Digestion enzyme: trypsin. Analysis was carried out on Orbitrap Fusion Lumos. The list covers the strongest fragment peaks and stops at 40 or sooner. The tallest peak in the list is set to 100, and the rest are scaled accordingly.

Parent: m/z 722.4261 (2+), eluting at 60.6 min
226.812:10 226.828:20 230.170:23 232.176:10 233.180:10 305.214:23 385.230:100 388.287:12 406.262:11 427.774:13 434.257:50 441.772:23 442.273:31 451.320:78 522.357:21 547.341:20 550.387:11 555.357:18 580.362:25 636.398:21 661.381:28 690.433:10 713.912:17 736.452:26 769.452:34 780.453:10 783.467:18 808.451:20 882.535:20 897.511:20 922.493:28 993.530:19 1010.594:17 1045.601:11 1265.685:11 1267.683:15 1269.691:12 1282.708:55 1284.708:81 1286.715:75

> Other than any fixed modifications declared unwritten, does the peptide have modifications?
Reportable modification: yes; a TMTpro tag on the N-terminus and a TMTpro tag on K7.

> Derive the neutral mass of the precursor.
Taking the proton mass 1.00728 off the m/z and then multiplying by 2 gives 1442.838 Da.

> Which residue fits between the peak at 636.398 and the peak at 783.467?
Spacing 147.069 -> phenylalanine (F), residue mass 147.068.

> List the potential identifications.
(+304.21)-ELNFNAK(+304.21) (99%)

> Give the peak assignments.
451.320 [y1+], 522.357 [y2+], 636.398 [y3+], 783.467 [y4+], 897.511 [y5+], 1010.594 [y6+], 434.257 [b1+], 547.341 [b2+], 661.381 [b3+], 808.451 [b4+], 922.493 [b5+], 993.530 [b6+], 406.262 [a1+], 780.453 [a4+], 713.912 [precursor-NH3++], 305.214 [cleaved tag]
Looks chimeric with: (+304.21)-HLVDLYQQQGVEK(+304.21), 3+, precursor 722.41. Ions: 555.357 [b2+], 580.362 [y2+], 736.452 [y4+], 769.452 [b4+], 882.535 [b5+], 1045.601 [b6+]